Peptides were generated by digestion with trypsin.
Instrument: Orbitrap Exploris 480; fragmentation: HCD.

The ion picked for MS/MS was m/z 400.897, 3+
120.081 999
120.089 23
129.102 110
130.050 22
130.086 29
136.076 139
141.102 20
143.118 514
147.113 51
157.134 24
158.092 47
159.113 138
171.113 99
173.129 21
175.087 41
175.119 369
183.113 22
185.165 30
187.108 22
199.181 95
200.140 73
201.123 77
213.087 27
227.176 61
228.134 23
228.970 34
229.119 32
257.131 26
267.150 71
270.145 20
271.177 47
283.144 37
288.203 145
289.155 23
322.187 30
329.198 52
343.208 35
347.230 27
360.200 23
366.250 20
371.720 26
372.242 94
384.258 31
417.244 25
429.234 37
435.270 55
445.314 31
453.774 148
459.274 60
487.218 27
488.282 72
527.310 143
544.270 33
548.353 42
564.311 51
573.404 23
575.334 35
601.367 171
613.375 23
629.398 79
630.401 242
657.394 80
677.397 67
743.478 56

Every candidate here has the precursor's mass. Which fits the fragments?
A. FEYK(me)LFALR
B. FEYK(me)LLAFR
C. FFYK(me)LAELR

FFYK(me)LAELR, option C. The counts of b and y ions that match are 3 for A, 3 for B and 9 for C.

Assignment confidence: highly likely
Annotation:
- 175.12: y_1
- 288.20: y_2
- 417.24: y_3
- 488.28: y_4
- 601.37: y_5
- 743.48: y_6
- 372.24: y_6++
- 453.77: y_7++
- 527.31: y_8++
- 158.09: y_1-NH3
- 271.18: y_2-NH3
- 267.15: a_2
- 120.08: Imm-F
- 136.08: Imm-Y